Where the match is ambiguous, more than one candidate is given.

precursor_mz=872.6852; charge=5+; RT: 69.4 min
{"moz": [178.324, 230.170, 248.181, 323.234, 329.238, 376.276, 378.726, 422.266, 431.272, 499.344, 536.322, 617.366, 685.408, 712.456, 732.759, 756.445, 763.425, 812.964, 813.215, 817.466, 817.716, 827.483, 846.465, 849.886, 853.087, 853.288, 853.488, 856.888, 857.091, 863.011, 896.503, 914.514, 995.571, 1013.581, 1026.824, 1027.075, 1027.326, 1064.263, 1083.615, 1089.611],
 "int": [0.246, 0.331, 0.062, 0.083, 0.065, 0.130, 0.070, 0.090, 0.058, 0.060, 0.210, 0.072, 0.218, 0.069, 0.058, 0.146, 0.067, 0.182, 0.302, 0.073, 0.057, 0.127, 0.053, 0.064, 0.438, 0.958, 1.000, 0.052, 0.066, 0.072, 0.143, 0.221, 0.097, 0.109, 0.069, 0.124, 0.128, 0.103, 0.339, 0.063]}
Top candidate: (tmt)-VGLGEAASVPGTVK(tmt)PEDK(tmt)LEAPELDLDS(ph)ELRK(tmt), probability 0.90
Chemical formula: C178[13C]16H325N42[15N]4O63P
Precursor error: +2.3 ppm
Explained intensity: 69%
Cleavages seen: 11 of 31
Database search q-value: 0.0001
Observed mass: 4358.390 Da
Order not shown by the fragments: G2-L3, G4-E5, P10-K14, P15-D25, L26-E29, L30-R31
What each peak is: 230.17 = whole tag | 323.23 = y3++ | 329.24 = b1 | 376.28 = y1 | 422.27 = y5-H3PO4++ | 499.34 = b3 | 536.32 = y7-H3PO4++ | 685.41 = b5 | 712.46 = int PGTVK(tmt) | 756.45 = b6 | 763.43 = y11-H3PO4++ | 827.48 = b7 | 853.09 = precursor-H3PO4^5 | 853.29 = precursor-H3PO4^5 iso1 | 853.49 = precursor-H3PO4^5 iso2 | 863.01 = b14++ | 896.50 = b8-H2O | 914.51 = b8 | 995.57 = b9-H2O | 1013.58 = b9 | 1064.26 = b25+++

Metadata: Source organism: Mus musculus. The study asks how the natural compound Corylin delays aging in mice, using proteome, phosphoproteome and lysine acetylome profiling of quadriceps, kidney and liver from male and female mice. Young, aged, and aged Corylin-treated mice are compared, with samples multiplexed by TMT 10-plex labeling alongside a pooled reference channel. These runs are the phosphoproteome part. Sample details: strain: C57BL/6J; material: quadriceps muscle; extract: TiO2 phosphopeptide enrichment (acetyl-lysine flow-through); sex: male; mixed groups: young, aged, aged + Corylin, pooled reference. Proteolysis was carried out with trypsin. Instrument of acquisition: Orbitrap Fusion Lumos.